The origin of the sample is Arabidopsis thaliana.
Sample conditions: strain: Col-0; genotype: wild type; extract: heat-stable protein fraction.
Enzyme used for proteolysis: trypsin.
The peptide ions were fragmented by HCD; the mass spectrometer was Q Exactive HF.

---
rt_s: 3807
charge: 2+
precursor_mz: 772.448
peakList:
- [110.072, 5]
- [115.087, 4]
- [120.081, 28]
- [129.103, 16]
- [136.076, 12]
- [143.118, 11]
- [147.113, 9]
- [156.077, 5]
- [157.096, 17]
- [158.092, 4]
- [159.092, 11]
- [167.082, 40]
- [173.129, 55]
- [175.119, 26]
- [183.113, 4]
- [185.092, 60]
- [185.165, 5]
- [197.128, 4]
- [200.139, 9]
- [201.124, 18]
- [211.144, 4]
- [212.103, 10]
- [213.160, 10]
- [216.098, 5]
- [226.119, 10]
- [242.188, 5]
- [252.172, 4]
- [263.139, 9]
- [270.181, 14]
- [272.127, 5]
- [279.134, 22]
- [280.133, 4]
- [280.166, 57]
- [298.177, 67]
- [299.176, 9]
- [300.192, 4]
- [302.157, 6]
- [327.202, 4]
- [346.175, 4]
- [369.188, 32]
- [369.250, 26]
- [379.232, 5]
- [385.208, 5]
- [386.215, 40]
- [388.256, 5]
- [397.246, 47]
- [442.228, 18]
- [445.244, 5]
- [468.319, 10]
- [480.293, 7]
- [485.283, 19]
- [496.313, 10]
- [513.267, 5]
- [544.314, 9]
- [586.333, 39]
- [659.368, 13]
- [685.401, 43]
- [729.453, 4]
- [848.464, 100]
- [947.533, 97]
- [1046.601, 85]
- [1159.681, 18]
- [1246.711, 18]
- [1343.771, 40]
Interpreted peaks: 175.119 y1 +R; 386.215 y3 +PN; 485.283 y4 +V; 586.333 y5 +T; 685.401 y6 +V; 848.464 y7 +Y; 947.533 y8 +V; 1046.601 y9 +V; 1159.681 y10 +I; 1246.711 y11 +S; 1343.771 y12 +P; 201.124 b2 +TV; 298.177 b3 +P; 385.208 b4 +S; 158.092 y1-NH3; 369.188 y3-NH3; 183.113 b2-H2O; 280.166 b3-H2O; 173.129 a2; 270.181 a3; 157.096 int. PS-CO; 167.082 int. PS-H2O; 185.092 int. PS; 185.165 int. IV-CO; 197.128 int. VP; 212.103 int. PN; 213.160 int. IV; 263.139 int. VY; 300.192 int. SIV; 397.246 int. VPSI; 496.313 int. PSIVV; 136.076 immonium Y
Candidate: TVPSIVVYVTVPNR
How sure: 0.99
Modified residues: none | Elemental formula: C71H118N18O20 | Bond coverage: 11 of 13 | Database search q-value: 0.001 | Measured neutral mass: 1542.881 Da | Residues whose order the peaks leave open: T1-V2, P12-N13